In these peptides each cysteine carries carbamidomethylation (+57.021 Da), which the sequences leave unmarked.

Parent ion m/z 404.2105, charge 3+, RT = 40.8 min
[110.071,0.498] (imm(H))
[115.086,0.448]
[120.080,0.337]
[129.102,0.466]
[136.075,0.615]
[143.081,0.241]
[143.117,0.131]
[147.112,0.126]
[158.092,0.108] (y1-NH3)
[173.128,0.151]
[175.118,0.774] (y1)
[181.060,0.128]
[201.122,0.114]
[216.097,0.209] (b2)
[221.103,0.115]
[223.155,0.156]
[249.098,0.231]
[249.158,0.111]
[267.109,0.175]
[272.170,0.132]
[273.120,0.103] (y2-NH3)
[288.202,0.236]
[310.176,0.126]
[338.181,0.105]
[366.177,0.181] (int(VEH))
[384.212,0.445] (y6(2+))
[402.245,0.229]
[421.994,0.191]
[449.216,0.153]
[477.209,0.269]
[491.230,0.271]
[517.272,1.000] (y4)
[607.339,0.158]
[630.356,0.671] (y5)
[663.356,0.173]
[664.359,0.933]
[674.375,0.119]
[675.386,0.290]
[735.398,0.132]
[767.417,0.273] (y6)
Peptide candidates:
1. SQVEHILNDR - firm
Modifications: none | Bonds covered: 5 of 9 | Measured neutral mass: 1209.610 Da

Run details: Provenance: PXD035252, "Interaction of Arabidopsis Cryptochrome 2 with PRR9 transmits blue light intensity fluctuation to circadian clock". Sampled organism(s): Arabidopsis thaliana. The sample: genotype: PRR9:PRR9-GFP transgenic; material: seedlings; treatment: blue light 40 µmol m-2 s-1; time: 5 h blue light from ZT0 (ZT5); medium: MS medium with 3% sucrose; extract: GFP-Trap immunoprecipitation of PRR9-GFP, on-bead trypsin digest. Protease for the digest: trypsin. Fragment spectra were generated by HCD and measured on Orbitrap Fusion Lumos.